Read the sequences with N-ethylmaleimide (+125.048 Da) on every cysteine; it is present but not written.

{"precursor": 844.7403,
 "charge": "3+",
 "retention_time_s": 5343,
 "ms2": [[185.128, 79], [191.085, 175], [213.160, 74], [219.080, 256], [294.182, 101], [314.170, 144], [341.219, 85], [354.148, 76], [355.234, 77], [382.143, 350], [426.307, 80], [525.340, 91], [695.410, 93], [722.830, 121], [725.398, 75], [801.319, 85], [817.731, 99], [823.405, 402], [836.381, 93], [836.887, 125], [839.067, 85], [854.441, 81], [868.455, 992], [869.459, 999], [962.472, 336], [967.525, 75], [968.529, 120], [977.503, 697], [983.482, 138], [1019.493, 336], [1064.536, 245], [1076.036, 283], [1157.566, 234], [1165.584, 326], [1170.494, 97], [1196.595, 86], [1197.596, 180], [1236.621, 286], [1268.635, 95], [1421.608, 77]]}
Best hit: M(+15.99)AYINPEKAEEEKEQ(+0.98)GNLFFK [good]
Mods: oxidation on M1 and deamidation on Q15
Calculated mass: 2531.1890 Da
Cleavages seen: 8 of 20
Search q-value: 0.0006
Species: Drosophila melanogaster
Annotated peaks: 294.182 is y2; 725.398 is y6; 854.441 is y7; 983.482 is y8; 962.472 is y16++; 1019.493 is y17++; 1076.036 is y18++; 1157.566 is y19++; 219.080 is b2; 382.143 is b3; 191.085 is a2; 354.148 is a3; 823.405 is p-CH4SO+++; 839.067 is p-NH3+++

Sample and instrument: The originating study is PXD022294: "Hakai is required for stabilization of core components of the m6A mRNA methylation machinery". The sample derives from Drosophila melanogaster. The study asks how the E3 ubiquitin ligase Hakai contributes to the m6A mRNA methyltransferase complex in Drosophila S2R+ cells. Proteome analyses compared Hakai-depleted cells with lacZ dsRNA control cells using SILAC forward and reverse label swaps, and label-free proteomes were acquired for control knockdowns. The sample: strain: S2R+; material: cells; silac mix: Hakai knockdown (heavy) vs lacZ control knockdown (light), forward. Proteolysis: trypsin. The mass spectrometer used was Q Exactive Plus, with HCD as the fragmentation method.